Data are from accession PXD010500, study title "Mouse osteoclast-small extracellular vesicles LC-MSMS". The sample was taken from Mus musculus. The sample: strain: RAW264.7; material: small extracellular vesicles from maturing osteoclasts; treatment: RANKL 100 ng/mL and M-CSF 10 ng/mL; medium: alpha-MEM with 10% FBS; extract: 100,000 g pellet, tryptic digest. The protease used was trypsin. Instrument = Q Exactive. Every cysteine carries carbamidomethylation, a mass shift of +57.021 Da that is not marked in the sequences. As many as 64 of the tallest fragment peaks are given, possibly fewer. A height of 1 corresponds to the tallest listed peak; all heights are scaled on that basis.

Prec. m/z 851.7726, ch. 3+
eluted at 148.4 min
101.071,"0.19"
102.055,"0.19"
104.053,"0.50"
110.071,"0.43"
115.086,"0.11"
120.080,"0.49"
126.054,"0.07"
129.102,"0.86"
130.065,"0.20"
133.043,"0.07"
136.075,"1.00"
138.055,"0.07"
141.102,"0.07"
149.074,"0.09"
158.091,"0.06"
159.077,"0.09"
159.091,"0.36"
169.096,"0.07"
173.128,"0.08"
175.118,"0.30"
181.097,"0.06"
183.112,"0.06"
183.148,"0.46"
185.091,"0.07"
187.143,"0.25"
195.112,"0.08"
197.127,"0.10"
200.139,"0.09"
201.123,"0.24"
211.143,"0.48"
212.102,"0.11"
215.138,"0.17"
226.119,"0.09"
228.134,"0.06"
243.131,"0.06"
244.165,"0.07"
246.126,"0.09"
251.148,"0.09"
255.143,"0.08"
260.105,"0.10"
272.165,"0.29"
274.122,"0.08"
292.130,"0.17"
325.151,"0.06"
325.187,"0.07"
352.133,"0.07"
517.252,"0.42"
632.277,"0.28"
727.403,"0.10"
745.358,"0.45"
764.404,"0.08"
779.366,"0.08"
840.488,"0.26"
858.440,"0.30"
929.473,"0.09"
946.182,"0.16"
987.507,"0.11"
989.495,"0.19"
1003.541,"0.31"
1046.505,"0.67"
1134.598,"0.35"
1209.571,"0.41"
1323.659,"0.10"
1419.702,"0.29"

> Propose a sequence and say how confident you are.
1. KQAQIASLYMPLYGMLLDNMPR | secure

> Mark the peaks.
imm. Q at 101.07, imm. M at 104.05, b2-18(2+) at 120.08, imm. Y at 136.08, y1-17 at 158.09, internal AS at 159.08, internal SL-28 at 173.13, y1 at 175.12, internal SL-18 at 183.11, internal PL-28 at 183.15, internal SL at 201.12, internal PL at 211.14, y2-17 at 255.14, y2 at 272.17, internal YGM at 352.13, y4 at 517.25, y5 at 632.28, b7 at 727.40, y6 at 745.36, b8 at 840.49, y7 at 858.44, y8 at 989.50, b9 at 1003.54, y9 at 1046.51, b10 at 1134.60, y10 at 1209.57, y12 at 1419.70

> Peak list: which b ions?
b7, b8, b9 and b10.

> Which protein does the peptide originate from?
Dedicator of cytokinesis protein 10 (Dock10, Q8BZN6), residues 1197 to 1218.